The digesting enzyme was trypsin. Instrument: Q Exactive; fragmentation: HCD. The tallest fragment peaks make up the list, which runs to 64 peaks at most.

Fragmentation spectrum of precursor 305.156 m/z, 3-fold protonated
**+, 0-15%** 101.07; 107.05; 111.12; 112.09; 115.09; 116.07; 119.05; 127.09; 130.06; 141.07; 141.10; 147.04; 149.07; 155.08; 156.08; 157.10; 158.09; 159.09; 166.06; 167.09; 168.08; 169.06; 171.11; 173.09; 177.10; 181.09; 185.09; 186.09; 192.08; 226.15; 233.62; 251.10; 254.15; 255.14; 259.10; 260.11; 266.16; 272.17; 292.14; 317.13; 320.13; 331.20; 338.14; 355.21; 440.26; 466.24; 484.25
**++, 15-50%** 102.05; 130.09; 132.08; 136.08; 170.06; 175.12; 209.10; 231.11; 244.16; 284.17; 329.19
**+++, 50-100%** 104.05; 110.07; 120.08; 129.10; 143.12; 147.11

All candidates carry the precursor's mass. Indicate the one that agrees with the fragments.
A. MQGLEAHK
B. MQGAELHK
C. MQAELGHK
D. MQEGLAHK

It's A: MQGLEAHK. Matches (b and y ions) = 6 for A, 4 for B, 3 for C and 4 for D.

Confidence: very strong
Fragment assignments: 147.11: y1 | 284.17: y2 | 355.21: y3 | 484.25: y4 | 260.11: b2 | 317.13: b3 | 129.10: y1-H2O | 130.09: y1-NH3 | 266.16: y2-H2O | 466.24: y4-H2O | 233.62: y4-H2O++ | 320.13: internal-EAH-H2O | 338.14: internal-EAH | 101.07: imm. Q | 102.05: imm. E | 104.05: imm. M | 110.07: imm. H